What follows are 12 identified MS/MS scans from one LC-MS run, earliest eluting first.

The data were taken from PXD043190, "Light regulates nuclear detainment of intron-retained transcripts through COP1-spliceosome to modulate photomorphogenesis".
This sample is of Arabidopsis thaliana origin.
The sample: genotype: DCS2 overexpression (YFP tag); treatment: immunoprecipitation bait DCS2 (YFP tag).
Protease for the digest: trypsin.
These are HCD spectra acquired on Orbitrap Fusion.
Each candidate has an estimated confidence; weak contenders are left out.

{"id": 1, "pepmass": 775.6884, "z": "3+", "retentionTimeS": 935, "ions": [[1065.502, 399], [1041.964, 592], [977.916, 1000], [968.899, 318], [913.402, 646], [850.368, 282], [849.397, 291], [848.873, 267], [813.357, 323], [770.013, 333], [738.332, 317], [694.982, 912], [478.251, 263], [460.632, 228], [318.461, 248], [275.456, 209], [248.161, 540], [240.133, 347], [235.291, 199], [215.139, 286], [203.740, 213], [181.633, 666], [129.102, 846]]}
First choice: IEKEEASSQEESKENETETK (90%)
Modified residues: none
Intensity explained: 75%
Marked peaks: y1-H2O+ = 129.102, a2+ = 215.139, y2+ = 248.161, y4+ = 478.251, y18+++ = 694.982, b13++ = 738.332, parent-NH3+++ = 770.013, y14++ = 813.357, y15++ = 848.873, y7+ = 850.368, y16++ = 913.402, y17-H2O++ = 968.899, y17++ = 977.916, y18++ = 1041.964, y9+ = 1065.502

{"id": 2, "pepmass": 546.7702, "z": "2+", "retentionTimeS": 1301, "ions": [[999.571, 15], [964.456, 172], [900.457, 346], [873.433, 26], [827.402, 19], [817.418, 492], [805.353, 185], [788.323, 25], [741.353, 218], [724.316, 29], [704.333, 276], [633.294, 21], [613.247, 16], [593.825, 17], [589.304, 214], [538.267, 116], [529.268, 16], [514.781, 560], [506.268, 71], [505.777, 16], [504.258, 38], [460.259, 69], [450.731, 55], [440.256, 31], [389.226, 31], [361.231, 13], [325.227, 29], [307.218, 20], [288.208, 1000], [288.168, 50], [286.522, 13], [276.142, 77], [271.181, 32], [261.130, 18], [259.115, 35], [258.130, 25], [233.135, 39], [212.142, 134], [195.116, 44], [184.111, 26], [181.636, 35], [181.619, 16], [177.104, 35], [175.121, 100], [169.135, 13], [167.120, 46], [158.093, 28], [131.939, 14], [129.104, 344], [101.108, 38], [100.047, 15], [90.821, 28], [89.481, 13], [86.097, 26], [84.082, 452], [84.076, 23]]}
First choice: KM[Oxidation]IDEGDLR (99%)
Modified residues: oxidation on M2
Intensity explained: 82%
Marked peaks: imm(K-NH3) = 84.082, imm(L/I) = 86.097, a1+ = 101.108, y1-NH3+ = 158.093, y1+ = 175.121, b2-CH4SO+ = 212.142, internal M[Oxidation]I-CO = 233.135, b2-H2O+ = 258.130, b2-NH3+ = 259.115, internal M[Oxidation]I = 261.130, y2-NH3+ = 271.181, b2+ = 276.142, y2+ = 288.208, b3-CH4SO+ = 325.227, a3+ = 361.231, b3+ = 389.226, b4-CH4SO+ = 440.256, y4+ = 460.259, b4+ = 504.258, parent-CH4SO++ = 514.781, parent-NH3++ = 538.267, y5+ = 589.304, y6+ = 704.333, b7-CH4SO+ = 741.353, b7-NH3+ = 788.323, b7+ = 805.353, y7+ = 817.418, y8-CH4SO+ = 900.457, y8+ = 964.456

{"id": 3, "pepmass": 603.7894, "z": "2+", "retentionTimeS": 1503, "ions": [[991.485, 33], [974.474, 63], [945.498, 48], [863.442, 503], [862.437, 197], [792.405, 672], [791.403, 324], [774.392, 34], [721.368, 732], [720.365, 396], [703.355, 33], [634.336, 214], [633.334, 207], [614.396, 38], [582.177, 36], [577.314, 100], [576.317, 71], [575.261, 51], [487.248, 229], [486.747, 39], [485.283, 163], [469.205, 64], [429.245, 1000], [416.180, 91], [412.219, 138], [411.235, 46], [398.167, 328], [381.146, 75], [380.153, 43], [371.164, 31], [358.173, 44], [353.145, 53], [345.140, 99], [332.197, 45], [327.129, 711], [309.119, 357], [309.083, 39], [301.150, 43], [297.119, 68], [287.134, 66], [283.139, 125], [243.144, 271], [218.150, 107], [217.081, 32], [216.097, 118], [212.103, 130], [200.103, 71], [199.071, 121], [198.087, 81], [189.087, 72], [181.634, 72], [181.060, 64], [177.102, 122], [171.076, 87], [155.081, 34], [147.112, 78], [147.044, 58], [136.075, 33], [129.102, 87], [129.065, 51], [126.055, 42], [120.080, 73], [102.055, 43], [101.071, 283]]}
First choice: ESQAASGFPNAK (99%)
Modified residues: none
Intensity explained: 54%
Marked peaks: imm(Q) = 101.071, a1+ = 102.055, imm(F) = 120.080, y1-H2O+ = 129.102, y1+ = 147.112, a2+ = 189.087, internal SQ-H2O = 198.087, b2-H2O+ = 199.071, internal QA = 200.103, internal PN = 212.103, internal SQ = 216.097, b2+ = 217.081, y2+ = 218.150, internal PNA = 283.139, internal SQA = 287.134, b3-H2O+ = 327.129, y3+ = 332.197, b3+ = 345.140, internal SQAA = 358.173, b4-H2O+ = 398.167, y4-H2O+ = 411.235, y4-NH3+ = 412.219, b4+ = 416.180, y4+ = 429.245, b5-H2O+ = 469.205, y10-H2O++ = 486.747, y5+ = 576.317, y6+ = 633.334, y7+ = 720.365, y8+ = 791.403, y9+ = 862.437

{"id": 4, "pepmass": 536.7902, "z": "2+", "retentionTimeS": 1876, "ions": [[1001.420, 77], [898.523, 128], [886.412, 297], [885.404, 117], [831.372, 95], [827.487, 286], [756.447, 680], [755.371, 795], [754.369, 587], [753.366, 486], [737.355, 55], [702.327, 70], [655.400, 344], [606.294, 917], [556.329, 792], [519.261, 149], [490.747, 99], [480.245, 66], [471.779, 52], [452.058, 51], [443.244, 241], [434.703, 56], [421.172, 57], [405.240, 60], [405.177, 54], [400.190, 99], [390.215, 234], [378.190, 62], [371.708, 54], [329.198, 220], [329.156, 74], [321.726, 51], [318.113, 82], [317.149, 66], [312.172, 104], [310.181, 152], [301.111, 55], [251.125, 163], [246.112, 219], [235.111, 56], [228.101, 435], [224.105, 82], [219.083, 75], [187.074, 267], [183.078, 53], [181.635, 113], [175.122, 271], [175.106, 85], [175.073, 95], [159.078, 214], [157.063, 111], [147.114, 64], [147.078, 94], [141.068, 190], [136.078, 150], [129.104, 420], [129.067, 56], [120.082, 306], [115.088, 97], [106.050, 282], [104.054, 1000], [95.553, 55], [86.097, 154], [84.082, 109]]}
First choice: SSAATVLNPGR (99%)
Modified residues: none
Intensity explained: 34%
Marked peaks: imm(L/I) = 86.097, a2+ = 147.078, b2-H2O+ = 157.063, b2+ = 175.073, y1+ = 175.122, b3-H2O+ = 228.101, b3+ = 246.112, y3-NH3+ = 312.172, b4+ = 317.149, y3+ = 329.198, b5-H2O+ = 400.190, y8-H2O++ = 405.240, y4+ = 443.244, y5+ = 556.329, y6+ = 655.400, y7+ = 756.447, y8+ = 827.487, y9+ = 898.523
Likely interfering peptide: ADMFSESQR (2+), giving b2+ = 187.074, y3+ = 390.215, y4+ = 519.261, y5+ = 606.294, y6+ = 753.366

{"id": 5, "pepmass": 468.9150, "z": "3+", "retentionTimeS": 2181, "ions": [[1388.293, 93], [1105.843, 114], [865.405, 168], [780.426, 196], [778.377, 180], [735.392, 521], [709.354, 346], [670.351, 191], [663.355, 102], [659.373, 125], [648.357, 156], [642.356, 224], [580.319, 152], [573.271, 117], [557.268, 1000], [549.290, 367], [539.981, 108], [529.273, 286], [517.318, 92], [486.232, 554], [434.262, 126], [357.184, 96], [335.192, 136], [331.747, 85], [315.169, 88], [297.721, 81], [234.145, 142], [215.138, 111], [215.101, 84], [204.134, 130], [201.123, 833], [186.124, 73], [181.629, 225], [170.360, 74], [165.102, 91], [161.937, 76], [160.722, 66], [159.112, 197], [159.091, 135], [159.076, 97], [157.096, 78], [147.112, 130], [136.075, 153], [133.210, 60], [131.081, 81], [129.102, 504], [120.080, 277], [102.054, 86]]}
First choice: REAEAISVDVTSK (99%)
Modified residues: none
Intensity explained: 48%
Marked peaks: imm(E) = 102.054, y1-H2O+ = 129.102, y1+ = 147.112, y2+ = 234.145, y3+ = 335.192, b3+ = 357.184, y4+ = 434.262, b4+ = 486.232, a5+ = 529.273, y5+ = 549.290, b5+ = 557.268, a6+ = 642.356, y6+ = 648.357, b6+ = 670.351, y7+ = 735.392

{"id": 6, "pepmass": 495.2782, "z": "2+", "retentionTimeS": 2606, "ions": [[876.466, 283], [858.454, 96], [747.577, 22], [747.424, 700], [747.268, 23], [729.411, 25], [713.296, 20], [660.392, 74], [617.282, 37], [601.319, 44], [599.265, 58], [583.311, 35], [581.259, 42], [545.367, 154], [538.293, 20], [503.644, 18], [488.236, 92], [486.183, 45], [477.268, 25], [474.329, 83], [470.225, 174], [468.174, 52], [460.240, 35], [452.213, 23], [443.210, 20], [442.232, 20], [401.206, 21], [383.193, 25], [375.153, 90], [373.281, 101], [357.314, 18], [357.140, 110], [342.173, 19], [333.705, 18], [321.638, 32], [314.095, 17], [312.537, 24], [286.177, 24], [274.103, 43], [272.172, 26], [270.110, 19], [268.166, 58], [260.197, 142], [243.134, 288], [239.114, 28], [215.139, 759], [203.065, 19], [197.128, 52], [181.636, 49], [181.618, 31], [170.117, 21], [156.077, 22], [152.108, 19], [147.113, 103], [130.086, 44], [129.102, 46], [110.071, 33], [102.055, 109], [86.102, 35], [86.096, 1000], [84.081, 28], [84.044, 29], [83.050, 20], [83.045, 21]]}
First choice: LESDATLLK (99%)
Modified residues: none
Intensity explained: 77%
Marked peaks: imm(E-H2O) = 84.044, imm(K-NH3) = 84.081, imm(L/I) = 86.096, imm(E) = 102.055, y1-H2O+ = 129.102, y1-NH3+ = 130.086, y1+ = 147.113, internal SD = 203.065, a2+ = 215.139, b2+ = 243.134, y2+ = 260.197, internal ATL-H2O = 268.166, internal SDA = 274.103, internal ATL = 286.177, y3+ = 373.281, internal SDAT = 375.153, internal DATL = 401.206, y4+ = 474.329, y5+ = 545.367, b6-H2O+ = 599.265, b6+ = 617.282, y6+ = 660.392, y7-H2O+ = 729.411, y7+ = 747.424, y8-H2O+ = 858.454, y8+ = 876.466

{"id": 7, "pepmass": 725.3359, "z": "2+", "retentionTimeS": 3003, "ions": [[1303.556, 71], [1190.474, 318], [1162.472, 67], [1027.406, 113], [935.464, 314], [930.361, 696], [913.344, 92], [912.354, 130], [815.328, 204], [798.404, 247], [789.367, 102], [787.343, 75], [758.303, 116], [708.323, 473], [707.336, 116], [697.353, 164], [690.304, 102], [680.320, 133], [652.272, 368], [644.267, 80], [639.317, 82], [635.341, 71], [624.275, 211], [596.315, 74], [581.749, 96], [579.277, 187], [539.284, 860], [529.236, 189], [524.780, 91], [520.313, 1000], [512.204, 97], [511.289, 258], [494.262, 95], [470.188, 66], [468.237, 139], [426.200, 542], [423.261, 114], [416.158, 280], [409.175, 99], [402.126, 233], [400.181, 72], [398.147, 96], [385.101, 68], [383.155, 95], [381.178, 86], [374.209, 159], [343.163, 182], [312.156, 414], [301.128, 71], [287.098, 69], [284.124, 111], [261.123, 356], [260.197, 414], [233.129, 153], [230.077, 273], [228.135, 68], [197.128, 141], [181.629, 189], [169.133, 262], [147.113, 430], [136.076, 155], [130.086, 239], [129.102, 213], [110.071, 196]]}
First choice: GDNDLHYDPYIK (99%)
Modified residues: none
Intensity explained: 58%
Marked peaks: imm(H) = 110.071, y1-H2O+ = 129.102, y1-NH3+ = 130.086, imm(Y) = 136.076, y1+ = 147.113, internal DN = 230.077, internal PY-CO = 233.129, y2+ = 260.197, internal PY = 261.123, b3+ = 287.098, internal HY = 301.128, internal NDL = 343.163, internal PYI = 374.209, b4-NH3+ = 385.101, b4+ = 402.126, internal HYD = 416.158, y3+ = 423.261, y7++ = 468.237, y4+ = 520.313, y8++ = 524.780, a6+ = 624.275, y5+ = 635.341, y10++ = 639.317, b6+ = 652.272, a7+ = 787.343, y6+ = 798.404, b7+ = 815.328, b8-H2O+ = 912.354, b8+ = 930.361, y7+ = 935.464, b9+ = 1027.406, b10+ = 1190.474, b11+ = 1303.556

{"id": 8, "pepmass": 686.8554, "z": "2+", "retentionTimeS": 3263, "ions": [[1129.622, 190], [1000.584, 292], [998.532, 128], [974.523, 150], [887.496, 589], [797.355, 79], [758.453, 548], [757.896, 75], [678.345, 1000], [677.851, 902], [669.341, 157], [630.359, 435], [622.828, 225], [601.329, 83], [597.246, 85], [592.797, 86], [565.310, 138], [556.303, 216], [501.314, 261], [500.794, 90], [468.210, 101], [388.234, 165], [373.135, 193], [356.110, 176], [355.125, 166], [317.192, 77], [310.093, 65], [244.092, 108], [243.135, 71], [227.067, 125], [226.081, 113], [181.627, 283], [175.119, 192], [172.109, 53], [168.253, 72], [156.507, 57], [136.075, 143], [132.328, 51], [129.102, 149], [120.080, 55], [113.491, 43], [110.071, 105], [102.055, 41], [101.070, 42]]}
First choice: QDELEKELAAAR (99%)
Modified residues: none
Intensity explained: 78%
Marked peaks: a1+ = 101.070, imm(E) = 102.055, y1+ = 175.119, b2-H2O+ = 226.081, b2-NH3+ = 227.067, internal EL = 243.135, b2+ = 244.092, y3+ = 317.192, b3-H2O+ = 355.125, b3-NH3+ = 356.110, b3+ = 373.135, y4+ = 388.234, b4-H2O+ = 468.210, y9++ = 500.794, y5+ = 501.314, y10-H2O++ = 556.303, y10++ = 565.310, b5-H2O+ = 597.246, y11++ = 622.828, y6+ = 630.359, parent-H2O++ = 677.851, parent-NH3++ = 678.345, y7+ = 758.453, y8+ = 887.496, y9+ = 1000.584, y10+ = 1129.622

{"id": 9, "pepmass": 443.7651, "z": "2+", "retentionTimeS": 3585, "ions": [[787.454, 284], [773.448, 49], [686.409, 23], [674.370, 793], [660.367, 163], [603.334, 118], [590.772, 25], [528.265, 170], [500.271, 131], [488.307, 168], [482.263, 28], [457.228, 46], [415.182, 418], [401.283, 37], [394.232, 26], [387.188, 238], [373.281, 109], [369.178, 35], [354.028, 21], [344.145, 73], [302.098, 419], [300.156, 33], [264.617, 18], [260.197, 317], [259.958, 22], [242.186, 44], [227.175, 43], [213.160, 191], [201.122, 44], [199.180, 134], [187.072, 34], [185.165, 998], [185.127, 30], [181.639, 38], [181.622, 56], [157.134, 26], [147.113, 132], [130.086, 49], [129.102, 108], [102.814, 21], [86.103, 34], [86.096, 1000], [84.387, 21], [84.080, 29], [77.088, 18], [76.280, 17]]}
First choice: VIEGDLLK (98%)
Modified residues: none
Intensity explained: 78%
Marked peaks: imm(K-NH3) = 84.080, imm(L/I) = 86.096, y1-H2O+ = 129.102, y1-NH3+ = 130.086, y1+ = 147.113, a2+ = 185.165, internal EG = 187.072, internal LL-CO = 199.180, b2+ = 213.160, internal LL = 227.175, y2-H2O+ = 242.186, y2+ = 260.197, internal IEG = 300.156, internal EGD = 302.098, y3+ = 373.281, y7++ = 394.232, internal IEGD = 415.182, y4+ = 488.307, y6+ = 674.370, y7+ = 787.454

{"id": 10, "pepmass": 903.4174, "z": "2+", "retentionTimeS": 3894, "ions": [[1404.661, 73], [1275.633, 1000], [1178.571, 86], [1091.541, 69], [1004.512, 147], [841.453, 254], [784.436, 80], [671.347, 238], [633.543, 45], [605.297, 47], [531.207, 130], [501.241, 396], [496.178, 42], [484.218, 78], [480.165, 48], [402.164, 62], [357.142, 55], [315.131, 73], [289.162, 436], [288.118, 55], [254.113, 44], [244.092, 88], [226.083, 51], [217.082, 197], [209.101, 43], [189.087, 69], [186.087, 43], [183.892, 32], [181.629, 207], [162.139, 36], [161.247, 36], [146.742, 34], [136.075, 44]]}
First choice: SEANEPSSYGIGLPDNR (99%)
Modified residues: none
Intensity explained: 86%
Marked peaks: imm(Y) = 136.075, internal AN = 186.087, a2+ = 189.087, b2+ = 217.082, internal NE-H2O = 226.083, internal NE = 244.092, b3+ = 288.118, y2+ = 289.162, internal EAN = 315.131, b4+ = 402.164, y4-NH3+ = 484.218, y4+ = 501.241, b5+ = 531.207, internal PSSYGI = 605.297, y6+ = 671.347, y7+ = 784.436, y8+ = 841.453, y9+ = 1004.512, y10+ = 1091.541, y11+ = 1178.571, y12+ = 1275.633, y13+ = 1404.661

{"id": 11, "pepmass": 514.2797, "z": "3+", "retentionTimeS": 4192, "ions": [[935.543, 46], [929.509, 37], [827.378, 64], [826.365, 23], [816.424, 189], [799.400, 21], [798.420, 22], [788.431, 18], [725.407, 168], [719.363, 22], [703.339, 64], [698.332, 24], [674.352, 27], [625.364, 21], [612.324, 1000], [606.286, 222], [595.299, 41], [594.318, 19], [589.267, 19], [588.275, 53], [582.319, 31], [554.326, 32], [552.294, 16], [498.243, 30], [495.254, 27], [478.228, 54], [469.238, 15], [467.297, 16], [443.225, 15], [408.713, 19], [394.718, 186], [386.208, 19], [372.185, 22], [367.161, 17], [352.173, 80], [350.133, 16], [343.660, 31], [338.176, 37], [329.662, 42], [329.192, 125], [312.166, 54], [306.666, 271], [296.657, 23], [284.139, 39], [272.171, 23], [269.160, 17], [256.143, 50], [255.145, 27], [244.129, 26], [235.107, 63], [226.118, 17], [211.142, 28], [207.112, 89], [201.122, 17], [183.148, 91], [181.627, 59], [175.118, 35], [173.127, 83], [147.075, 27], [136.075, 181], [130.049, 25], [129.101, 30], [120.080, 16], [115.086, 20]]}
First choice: YADKQPIIPWGPR (99%)
Modified residues: none
Intensity explained: 77%
Marked peaks: imm(Y) = 136.075, y1+ = 175.118, internal PI-CO = 183.148, a2+ = 207.112, internal PI = 211.142, internal QP = 226.118, b2+ = 235.107, internal DK = 244.129, y2-NH3+ = 255.145, internal PW-CO = 256.143, y2+ = 272.171, internal PW = 284.139, y5++ = 306.666, y3-NH3+ = 312.166, y3+ = 329.192, b6-NH3++ = 343.660, b3+ = 350.133, b6++ = 352.173, internal DKQ = 372.185, b7++ = 408.713, internal ADKQ = 443.225, internal KQPI = 467.297, internal DKQP = 469.238, b4+ = 478.228, y4-NH3+ = 498.243, b5-H2O+ = 588.275, y5-NH3+ = 595.299, b5+ = 606.286, y5+ = 612.324, b6+ = 703.339, y6+ = 725.407, a7+ = 788.431, b7-NH3+ = 799.400, b7+ = 816.424, b8+ = 929.509, y8+ = 935.543

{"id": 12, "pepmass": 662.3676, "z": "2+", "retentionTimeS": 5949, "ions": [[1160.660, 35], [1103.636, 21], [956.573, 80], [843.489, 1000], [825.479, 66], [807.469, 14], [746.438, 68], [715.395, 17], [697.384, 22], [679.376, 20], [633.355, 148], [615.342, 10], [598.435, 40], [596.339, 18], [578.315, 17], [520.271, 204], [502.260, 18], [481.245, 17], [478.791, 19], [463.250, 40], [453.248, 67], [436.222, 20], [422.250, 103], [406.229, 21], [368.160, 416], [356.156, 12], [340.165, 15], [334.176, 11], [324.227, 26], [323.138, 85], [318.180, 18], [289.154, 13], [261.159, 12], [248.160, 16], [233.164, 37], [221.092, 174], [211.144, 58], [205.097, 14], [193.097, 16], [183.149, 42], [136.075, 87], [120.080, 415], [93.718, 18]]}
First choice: YGFLPLIGGGTTK (99%)
Modified residues: none
Intensity explained: 91%
Marked peaks: imm(F) = 120.080, imm(Y) = 136.075, internal LP-CO = 183.149, a2+ = 193.097, internal GF = 205.097, internal LP = 211.144, b2+ = 221.092, internal FL-CO = 233.164, y2+ = 248.160, internal FL = 261.159, internal GFL = 318.180, internal LPL = 324.227, a3+ = 340.165, b3+ = 368.160, y4+ = 406.229, y9++ = 422.250, a4+ = 453.248, y5+ = 463.250, y10++ = 478.791, b4+ = 481.245, y6-H2O+ = 502.260, y6+ = 520.271, y7-H2O+ = 615.342, y7+ = 633.355, y8+ = 746.438, y9-H2O+ = 825.479, y9+ = 843.489, y10+ = 956.573, y11+ = 1103.636, y12+ = 1160.660